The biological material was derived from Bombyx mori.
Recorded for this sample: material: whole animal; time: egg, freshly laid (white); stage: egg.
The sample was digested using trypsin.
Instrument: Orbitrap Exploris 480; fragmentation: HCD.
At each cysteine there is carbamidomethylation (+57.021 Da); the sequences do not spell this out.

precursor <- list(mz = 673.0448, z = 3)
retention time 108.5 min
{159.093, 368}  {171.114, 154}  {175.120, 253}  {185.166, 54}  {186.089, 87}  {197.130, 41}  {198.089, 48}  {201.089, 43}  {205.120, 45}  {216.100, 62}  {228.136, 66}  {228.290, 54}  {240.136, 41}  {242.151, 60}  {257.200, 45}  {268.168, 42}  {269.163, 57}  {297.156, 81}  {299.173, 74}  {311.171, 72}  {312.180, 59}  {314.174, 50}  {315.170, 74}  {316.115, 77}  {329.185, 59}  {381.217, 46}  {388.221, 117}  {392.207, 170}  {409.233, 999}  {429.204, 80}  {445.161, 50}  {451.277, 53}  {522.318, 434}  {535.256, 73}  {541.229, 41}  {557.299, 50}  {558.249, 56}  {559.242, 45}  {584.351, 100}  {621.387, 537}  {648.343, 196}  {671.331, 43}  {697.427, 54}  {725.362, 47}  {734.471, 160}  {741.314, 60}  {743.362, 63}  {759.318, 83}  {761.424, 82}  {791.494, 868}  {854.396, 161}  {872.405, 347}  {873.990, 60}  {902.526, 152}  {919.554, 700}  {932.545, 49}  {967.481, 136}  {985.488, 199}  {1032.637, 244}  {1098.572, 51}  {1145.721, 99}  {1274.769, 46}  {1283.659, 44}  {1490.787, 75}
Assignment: IGGTVEDAELIQGLVIPHR (99%)
Modifications: none; Molecular formula: C89H149N25O28; Calculated mass: 2016.1004 Da; Mass error: +6.0 ppm; Matched intensity: 77%; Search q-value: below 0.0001; From protein: T-complex protein 1 subunit delta (692795, Q2F6C4); Residues whose order the peaks leave open: I1-G2, V5-E6, D7-A8
What each peak is:
* 171.114 = b2
* 175.120 = y1
* 186.089 = int. QG
* 198.089 = int. GGT-18
* 201.089 = int. AE
* 205.120 = y3^2
* 216.100 = int. GGT
* 228.136 = b3
* 242.151 = int. IQ
* 299.173 = int. IQG
* 311.171 = b4-18
* 312.180 = y2
* 314.174 = int. AEL
* 315.170 = int. GGTV
* 316.115 = int. EDA
* 329.185 = b4
* 392.207 = y3-17
* 409.233 = y3
* 429.204 = int. DAEL
* 445.161 = int. EDAE
* 522.318 = y4
* 557.299 = b6
* 621.387 = y5
* 734.471 = y6
* 743.362 = b8
* 791.494 = y7
* 854.396 = b9-18
* 872.405 = b9
* 902.526 = y8-17
* 919.554 = y8
* 967.481 = b10-18
* 985.488 = b10
* 1032.637 = y9
* 1098.572 = b11
* 1145.721 = y10
* 1274.769 = y11
* 1283.659 = b13